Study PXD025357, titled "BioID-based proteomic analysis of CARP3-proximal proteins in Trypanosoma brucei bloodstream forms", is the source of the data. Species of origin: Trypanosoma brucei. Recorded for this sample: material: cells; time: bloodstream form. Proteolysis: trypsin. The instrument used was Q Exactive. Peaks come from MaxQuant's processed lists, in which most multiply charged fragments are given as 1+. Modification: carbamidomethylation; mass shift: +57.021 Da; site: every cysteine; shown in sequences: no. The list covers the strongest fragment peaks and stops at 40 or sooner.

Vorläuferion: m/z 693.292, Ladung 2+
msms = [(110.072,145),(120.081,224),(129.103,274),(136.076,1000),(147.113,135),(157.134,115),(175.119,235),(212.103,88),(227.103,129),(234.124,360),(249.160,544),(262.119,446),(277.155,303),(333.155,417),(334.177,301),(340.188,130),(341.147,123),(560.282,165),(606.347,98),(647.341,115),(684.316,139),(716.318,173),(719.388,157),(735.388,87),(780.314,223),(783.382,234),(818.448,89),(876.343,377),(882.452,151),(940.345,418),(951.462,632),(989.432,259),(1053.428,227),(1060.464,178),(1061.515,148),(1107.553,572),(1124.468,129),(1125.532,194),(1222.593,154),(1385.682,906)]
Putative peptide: NFALCGM[Oxidation]SCGPR (very likely)
Mods: oxidation on M7; Elemental formula: C55H88N18O18S3; Calculated monoisotopic mass: 1384.5686 Da; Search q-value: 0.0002; Species: Trypanosoma brucei; Precursor neutral mass: 1384.569 Da
Interpreted peaks:
175.119	y1
780.314	y7
940.345	y8
1053.428	y9
1124.468	y10
262.119	b2
333.155	b3
716.318	y7-CH4SO
876.343	y8-CH4SO
989.432	y9-CH4SO
1060.464	y10-CH4SO
234.124	a2
120.081	imm. F